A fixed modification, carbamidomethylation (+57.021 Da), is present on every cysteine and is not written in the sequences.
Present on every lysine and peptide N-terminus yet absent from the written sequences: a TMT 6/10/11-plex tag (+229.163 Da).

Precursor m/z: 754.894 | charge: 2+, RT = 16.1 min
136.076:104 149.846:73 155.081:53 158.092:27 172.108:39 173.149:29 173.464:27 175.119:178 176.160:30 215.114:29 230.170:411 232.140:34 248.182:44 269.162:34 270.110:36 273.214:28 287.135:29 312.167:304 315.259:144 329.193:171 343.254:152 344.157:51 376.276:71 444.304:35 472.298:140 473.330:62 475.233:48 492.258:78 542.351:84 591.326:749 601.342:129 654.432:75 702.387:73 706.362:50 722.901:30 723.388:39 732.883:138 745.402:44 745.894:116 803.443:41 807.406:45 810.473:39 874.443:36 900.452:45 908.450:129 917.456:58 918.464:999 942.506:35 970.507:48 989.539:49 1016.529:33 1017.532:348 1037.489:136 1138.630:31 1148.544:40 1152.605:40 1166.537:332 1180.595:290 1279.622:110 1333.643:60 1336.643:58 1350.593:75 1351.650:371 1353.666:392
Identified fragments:
m/z 175.119: y1 +R
m/z 232.140: y2 +G
m/z 329.193: y3 +P
m/z 492.258: y4 +Y
m/z 591.326: y5 +V
m/z 807.406: y7 +TD
m/z 908.450: y8 +T
m/z 1037.489: y9 +E
m/z 1166.537: y10 +E
m/z 343.254: b1 +I
m/z 472.298: b2 +E
m/z 601.342: b3 +E
m/z 702.387: b4 +T
m/z 803.443: b5 +T
m/z 918.464: b6 +D
m/z 1017.532: b7 +V
m/z 1180.595: b8 +Y
m/z 158.092: y1-17
m/z 215.114: y2-17
m/z 312.167: y3-17
m/z 475.233: y4-17
m/z 900.452: b6-18
m/z 315.259: a1
m/z 444.304: a2
m/z 989.539: a7
m/z 1152.605: a8
m/z 745.894: p-18^2
m/z 155.081: int. PG
m/z 136.076: Y immonium
m/z 230.170: cleaved tag
Candidate: IEETTDVYPGR 99%
Mods: only the fixed ones; Share of listed intensity explained: 69%; Bond coverage: 10 of 10; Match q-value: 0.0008; Source protein: Peptidase S1 domain-containing protein (CHLRE_16g661500v5, A0A2K3CTJ8); Protein positions: 364-374; Protein's organism: Chlamydomonas reinhardtii; Measured neutral mass: 1507.773 Da

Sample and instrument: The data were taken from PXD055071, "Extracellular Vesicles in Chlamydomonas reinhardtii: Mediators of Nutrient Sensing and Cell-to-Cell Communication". Sampled organism(s): Chlamydomonas reinhardtii. Peptides were generated by digestion with trypsin. Fragmentation by HCD; spectra measured on Orbitrap Fusion.